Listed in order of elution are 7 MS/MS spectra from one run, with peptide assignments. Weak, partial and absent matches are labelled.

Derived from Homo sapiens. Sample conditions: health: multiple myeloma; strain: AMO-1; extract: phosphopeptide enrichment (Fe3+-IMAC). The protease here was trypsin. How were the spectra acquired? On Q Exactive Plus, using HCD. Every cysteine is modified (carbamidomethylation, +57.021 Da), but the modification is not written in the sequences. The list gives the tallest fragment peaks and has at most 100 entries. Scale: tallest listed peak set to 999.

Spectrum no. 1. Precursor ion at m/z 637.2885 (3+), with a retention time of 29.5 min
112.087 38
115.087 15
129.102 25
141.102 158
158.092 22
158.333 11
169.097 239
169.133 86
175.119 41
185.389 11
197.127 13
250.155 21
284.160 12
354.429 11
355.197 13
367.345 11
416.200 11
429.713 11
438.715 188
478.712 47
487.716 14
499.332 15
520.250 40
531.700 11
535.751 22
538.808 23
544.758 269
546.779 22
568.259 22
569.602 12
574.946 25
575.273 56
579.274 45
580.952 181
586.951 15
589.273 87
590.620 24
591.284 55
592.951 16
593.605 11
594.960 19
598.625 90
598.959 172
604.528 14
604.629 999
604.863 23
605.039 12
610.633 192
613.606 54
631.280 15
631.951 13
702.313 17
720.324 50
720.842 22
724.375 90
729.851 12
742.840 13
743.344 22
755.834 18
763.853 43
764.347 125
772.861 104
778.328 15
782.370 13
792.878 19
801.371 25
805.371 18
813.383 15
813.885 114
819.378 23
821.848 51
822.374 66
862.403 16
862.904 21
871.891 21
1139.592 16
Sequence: APVSGSRS(+79.97)PDREASGSGGR
Estimated confidence: 0.95
Other possibilities: none
Formula: C71H121N28O32P; Share of listed intensity explained: 61%; Precursor neutral mass: 1908.844 Da
Ion assignments: immonium R-NH3 112.087 | a(2) 141.102 | y(1)-NH3 158.092 | b(2) 169.097 | int. PV-CO 169.133 | y(1) 175.119 | int. PV 197.127 | b(3)-H2O 250.155 | int. PVS 284.160 | b(4) 355.197 | y(9)-H2O^2 429.713 | y(9)^2 438.715 | y(10)-NH3^2 487.716 | y(6) 520.250 | y(11)-H2O^2 535.751 | y(11)^2 544.758 | b(11)-H3PO4^2 546.779 | y(12)-H3PO4^2 579.274 | y(7) 591.284 | parent-H3PO4^3 604.629 | y(18)^3 613.606 | parent-H2O^3 631.280 | y(8)-H2O 702.313 | y(8) 720.324 | b(8)-H3PO4 724.375 | y(16)-H3PO4^2 772.861 | y(15)^2 778.328 | b(18)-H3PO4^2 819.378 | y(16)^2 821.848

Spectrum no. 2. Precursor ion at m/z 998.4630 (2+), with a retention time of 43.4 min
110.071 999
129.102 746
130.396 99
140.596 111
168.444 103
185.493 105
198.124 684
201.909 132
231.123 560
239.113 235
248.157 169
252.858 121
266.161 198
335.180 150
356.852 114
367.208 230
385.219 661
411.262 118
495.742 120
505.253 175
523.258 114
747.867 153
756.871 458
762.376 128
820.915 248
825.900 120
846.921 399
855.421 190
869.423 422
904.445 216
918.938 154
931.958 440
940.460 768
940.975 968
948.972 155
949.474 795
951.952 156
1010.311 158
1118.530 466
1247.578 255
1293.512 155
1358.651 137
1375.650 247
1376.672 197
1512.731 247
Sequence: TSS(+79.97)KHKEDVYENLHTK
Estimated confidence: 0.50
Other possibilities: T(+79.97)SSKHKEDVYENLHTK (confidence 0.30); TS(+79.97)SKHKEDVYENLHTK (confidence 0.15)
Precursor neutral mass: 1994.911 Da
Ion assignments, taking the likeliest candidate: immonium H 110.071 | y(1)-H2O 129.102 | int. HT 239.113 | y(2) 248.157 | int. KH 266.161 | y(3)-H2O 367.208 | y(3) 385.219 | b(5)-H3PO4 523.258 | y(12)-H2O^2 747.867 | y(12)^2 756.871 | y(13)^2 820.915 | b(14)-H3PO4^2 825.900 | y(14)-H3PO4^2 855.421 | y(7) 904.445 | parent-H3PO4^2 949.474 | y(9) 1118.530 | y(10) 1247.578 | y(11)-NH3 1358.651 | y(12) 1512.731

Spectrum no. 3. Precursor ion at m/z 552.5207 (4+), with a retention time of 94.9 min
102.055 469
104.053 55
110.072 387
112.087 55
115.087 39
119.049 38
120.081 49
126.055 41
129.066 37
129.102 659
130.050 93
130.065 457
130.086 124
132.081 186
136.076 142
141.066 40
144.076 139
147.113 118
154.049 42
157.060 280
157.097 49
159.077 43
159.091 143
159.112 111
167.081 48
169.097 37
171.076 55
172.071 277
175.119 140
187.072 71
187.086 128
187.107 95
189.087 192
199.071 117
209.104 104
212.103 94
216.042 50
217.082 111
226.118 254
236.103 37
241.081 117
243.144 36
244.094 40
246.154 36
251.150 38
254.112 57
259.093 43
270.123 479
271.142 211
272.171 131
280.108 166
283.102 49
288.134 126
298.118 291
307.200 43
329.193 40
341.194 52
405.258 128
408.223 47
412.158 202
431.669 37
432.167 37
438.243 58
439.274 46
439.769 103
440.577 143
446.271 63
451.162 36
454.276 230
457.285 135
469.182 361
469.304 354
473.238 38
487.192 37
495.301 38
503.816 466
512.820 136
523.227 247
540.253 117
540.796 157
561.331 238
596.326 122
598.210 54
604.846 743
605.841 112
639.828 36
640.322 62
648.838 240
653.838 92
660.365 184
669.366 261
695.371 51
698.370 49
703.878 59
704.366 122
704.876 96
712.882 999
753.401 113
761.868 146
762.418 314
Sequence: EWNGVVSESDS(+79.97)PVKRPGRK
Estimated confidence: 0.95
Other possibilities: none
Formula: C91H148N29O33P; Share of listed intensity explained: 45%; Precursor neutral mass: 2206.054 Da
Ion assignments: a(1) 102.055 | immonium R-NH3 112.087 | y(1)-H2O 129.102 | y(1)-NH3 130.086 | y(1) 147.113 | immonium W 159.091 | int. NGV 271.142 | a(2) 288.134 | b(2)-H2O 298.118 | y(5)^2 307.200 | b(3)-H2O 412.158 | y(4)-H2O 439.274 | y(4) 457.285 | b(4)-H2O 469.182 | y(8)^2 469.304 | b(4) 487.192 | y(9)-H3PO4^2 503.816 | y(10)-H3PO4^2 561.331 | y(11)-H3PO4^2 604.846 | y(11)^2 653.838 | y(12)-H3PO4^2 669.366 | y(13)-H3PO4^2 712.882 | y(13)^2 761.868 | y(14)-H3PO4^2 762.418

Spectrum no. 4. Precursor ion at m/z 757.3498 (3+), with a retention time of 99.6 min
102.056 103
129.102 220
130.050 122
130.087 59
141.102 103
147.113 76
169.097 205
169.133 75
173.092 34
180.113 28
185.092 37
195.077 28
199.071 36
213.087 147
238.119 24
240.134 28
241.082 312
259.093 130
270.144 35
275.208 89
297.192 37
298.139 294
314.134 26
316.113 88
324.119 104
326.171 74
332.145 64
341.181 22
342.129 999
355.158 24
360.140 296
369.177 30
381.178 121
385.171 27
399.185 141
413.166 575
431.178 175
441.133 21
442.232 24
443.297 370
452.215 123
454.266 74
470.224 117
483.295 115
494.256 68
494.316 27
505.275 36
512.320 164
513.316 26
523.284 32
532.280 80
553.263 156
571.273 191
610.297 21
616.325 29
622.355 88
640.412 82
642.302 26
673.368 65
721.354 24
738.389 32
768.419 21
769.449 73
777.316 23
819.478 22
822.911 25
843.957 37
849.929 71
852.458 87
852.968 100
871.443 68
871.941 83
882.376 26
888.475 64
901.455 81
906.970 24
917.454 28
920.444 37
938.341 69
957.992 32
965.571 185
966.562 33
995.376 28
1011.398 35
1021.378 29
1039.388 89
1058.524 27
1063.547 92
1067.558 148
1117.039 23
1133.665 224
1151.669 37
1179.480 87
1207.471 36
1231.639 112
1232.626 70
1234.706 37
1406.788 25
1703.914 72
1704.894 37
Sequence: S(+79.97)ETAPAETATPAPVEKS(+79.97)PAKK
Estimated confidence: 0.80
Other possibilities: SET(+79.97)APAETATPAPVEKS(+79.97)PAKK (confidence 0.15)
Precursor neutral mass: 2269.028 Da
Ion assignments, taking the likeliest candidate: immonium E 102.056 | y(1)-H2O 129.102 | y(1)-NH3 130.087 | y(1) 147.113 | b(2)-H3PO4 199.071 | int. APA 240.134 | int. TAP 270.144 | y(2) 275.208 | int. PAK 297.192 | int. PAE 298.139 | int. PVE 326.171 | int. TAPA 341.181 | int. APAE 369.177 | int. ETAP 399.185 | y(4) 443.297 | int. PVEK 454.266 | int. PAETA 470.224 | y(9)-H3PO4^2 483.295 | int. PAPVE 494.256 | y(5)-H3PO4 512.320 | y(9)^2 532.280 | int. PAETAT 571.273 | y(5) 610.297 | y(11)^2 616.325 | int. PAPVEK 622.355 | y(6)-H3PO4 640.412 | y(6)-NH3 721.354 | y(6) 738.389 | y(15)-H3PO4^2 768.419 | y(7)-H3PO4 769.449 | y(17)-H3PO4^2 852.458 | y(17)^2 901.455 | b(9) 938.341 | y(9)-H3PO4 965.571 | a(10) 1011.398 | b(10)-H2O 1021.378 | b(10) 1039.388 | y(9) 1063.547 | y(11)-H3PO4 1133.665 | b(12) 1207.471 | y(11) 1231.639 | y(12)-H3PO4 1234.706 | y(14)-H3PO4 1406.788 | y(17)-H3PO4 1703.914

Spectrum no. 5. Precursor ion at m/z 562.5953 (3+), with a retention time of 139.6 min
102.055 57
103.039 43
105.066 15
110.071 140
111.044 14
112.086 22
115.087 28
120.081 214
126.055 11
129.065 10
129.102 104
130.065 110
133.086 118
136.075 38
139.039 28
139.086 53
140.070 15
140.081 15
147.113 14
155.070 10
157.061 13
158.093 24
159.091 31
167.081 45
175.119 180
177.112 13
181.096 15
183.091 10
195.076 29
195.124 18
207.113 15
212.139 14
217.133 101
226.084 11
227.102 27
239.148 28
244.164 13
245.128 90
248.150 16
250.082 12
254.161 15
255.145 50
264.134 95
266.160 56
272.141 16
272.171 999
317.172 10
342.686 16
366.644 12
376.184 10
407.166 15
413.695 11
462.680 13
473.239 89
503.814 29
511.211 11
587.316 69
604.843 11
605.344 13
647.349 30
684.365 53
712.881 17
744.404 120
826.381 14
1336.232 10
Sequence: HKSSSSFT(+79.97)PFIDPR
Estimated confidence: 0.60
Other possibilities: HKSSSS(+79.97)FTPFIDPR (confidence 0.15); HKS(+79.97)SSSFTPFIDPR (confidence 0.05); HKSSS(+79.97)SFTPFIDPR (confidence 0.05)
Precursor neutral mass: 1684.764 Da
Ion assignments, taking the likeliest candidate: immonium H 110.071 | immonium R-NH3 112.086 | immonium F 120.081 | y(1)-NH3 158.093 | y(1) 175.119 | int. PF-CO 217.133 | int. PF 245.128 | b(2)-H2O 248.150 | y(2)-H2O 254.161 | y(2)-NH3 255.145 | b(5)^2 264.134 | b(2) 266.160 | y(2) 272.171 | int. FID 376.184 | b(8)-H2O^2 462.680 | int. PFID 473.239 | b(9)-H2O^2 511.211 | y(5) 647.349 | y(6) 744.404

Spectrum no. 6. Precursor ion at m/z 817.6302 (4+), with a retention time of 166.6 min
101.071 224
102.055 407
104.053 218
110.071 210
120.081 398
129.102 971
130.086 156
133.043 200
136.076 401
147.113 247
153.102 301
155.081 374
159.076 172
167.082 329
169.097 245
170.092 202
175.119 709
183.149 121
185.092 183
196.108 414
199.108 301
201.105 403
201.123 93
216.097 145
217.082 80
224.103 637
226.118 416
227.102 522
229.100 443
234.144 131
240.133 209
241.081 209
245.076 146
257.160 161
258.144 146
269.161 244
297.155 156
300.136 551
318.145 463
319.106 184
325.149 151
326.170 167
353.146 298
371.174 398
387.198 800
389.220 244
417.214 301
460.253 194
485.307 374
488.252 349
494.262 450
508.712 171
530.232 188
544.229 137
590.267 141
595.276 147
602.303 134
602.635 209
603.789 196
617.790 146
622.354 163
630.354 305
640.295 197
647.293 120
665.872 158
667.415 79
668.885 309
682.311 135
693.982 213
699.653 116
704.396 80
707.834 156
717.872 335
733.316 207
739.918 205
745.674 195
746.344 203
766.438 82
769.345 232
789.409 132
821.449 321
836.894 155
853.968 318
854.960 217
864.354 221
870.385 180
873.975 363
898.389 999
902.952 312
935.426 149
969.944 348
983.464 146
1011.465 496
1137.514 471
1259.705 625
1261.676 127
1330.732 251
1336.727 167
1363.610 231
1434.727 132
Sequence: M(+15.99)EGKGDVMS(+79.97)TACGTPGYVAPEVLAQKPYSK
Estimated confidence: 0.35
Other possibilities: MEGKGDVM(+15.99)S(+79.97)TACGTPGYVAPEVLAQKPYSK (confidence 0.30); M(+15.99)EGKGDVMST(+79.97)ACGTPGYVAPEVLAQKPYSK (confidence 0.15); M(+15.99)EGKGDVMSTACGT(+79.97)PGYVAPEVLAQKPYSK (confidence 0.10)
Precursor neutral mass: 3266.492 Da
Ion assignments, taking the likeliest candidate: immonium Q 101.071 | immonium E 102.055 | immonium M 104.053 | y(1)-H2O 129.102 | y(1)-NH3 130.086 | immonium C(cam) 133.043 | immonium Y 136.076 | y(1) 147.113 | y(3)^2 199.108 | y(2) 234.144 | y(4) 494.262 | y(5) 622.354 | y(11)^2 630.354 | y(12)^2 665.872 | b(7) 733.316 | y(7) 821.449 | b(8) 864.354 | y(16)^2 873.975 | y(11) 1259.705 | y(12) 1330.732

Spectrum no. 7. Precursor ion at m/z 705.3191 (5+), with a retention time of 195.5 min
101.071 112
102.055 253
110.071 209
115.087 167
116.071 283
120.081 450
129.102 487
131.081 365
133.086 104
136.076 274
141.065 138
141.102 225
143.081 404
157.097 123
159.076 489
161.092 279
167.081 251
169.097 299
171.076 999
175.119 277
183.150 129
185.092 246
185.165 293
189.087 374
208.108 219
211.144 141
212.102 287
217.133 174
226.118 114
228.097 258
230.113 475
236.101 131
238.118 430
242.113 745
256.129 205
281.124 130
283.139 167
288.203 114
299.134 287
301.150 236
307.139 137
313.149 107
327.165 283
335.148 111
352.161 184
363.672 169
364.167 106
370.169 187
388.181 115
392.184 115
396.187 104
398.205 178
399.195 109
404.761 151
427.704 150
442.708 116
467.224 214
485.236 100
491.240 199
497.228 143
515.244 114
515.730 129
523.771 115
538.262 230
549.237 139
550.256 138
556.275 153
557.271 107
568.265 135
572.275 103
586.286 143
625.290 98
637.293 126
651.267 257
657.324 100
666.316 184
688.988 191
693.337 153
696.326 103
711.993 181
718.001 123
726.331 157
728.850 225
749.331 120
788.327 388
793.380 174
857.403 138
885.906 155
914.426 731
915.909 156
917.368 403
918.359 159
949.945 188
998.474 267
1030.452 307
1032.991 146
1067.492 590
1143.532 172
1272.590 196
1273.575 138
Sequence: STAPSAAAS(+79.97)ASASAAASSPAGGGAEALELLEHCGVCR
Estimated confidence: 0.60
Other possibilities: STAPSAAASAS(+79.97)ASAAASSPAGGGAEALELLEHCGVCR (confidence 0.20); STAPSAAASASASAAASS(+79.97)PAGGGAEALELLEHCGVCR (confidence 0.15)
Precursor neutral mass: 3521.559 Da
Ion assignments, taking the likeliest candidate: immonium E 102.055 | immonium H 110.071 | a(2) 161.092 | b(2)-H2O 171.076 | y(1) 175.119 | b(2) 189.087 | int. SAA-H2O 212.102 | int. PAG 226.118 | int. SAA 230.113 | int. APS-H2O 238.118 | b(3)-H2O 242.113 | int. APS 256.129 | int. PAGG 283.139 | int. SAAA 301.150 | int. SPAG 313.149 | int. APSA 327.165 | y(2) 335.148 | int. PSAAA 398.205 | y(4) 491.240 | b(6)-H2O 497.228 | b(6) 515.244 | y(8)^2 515.730 | b(7)-H2O 568.265 | y(9)^2 572.275 | b(7) 586.286 | y(5) 651.267 | b(8) 657.324 | y(11)^2 693.337 | b(9)-H3PO4 726.331 | y(12)^2 728.850 | y(6) 788.327 | y(13)^2 793.380 | y(15)^2 857.403 | y(16)^2 885.906 | y(17)^2 914.426 | y(7) 917.368 | y(18)^2 949.945 | y(19)^2 998.474 | y(8) 1030.452 | y(20)-H2O^2 1032.991 | y(9) 1143.532 | y(10) 1272.590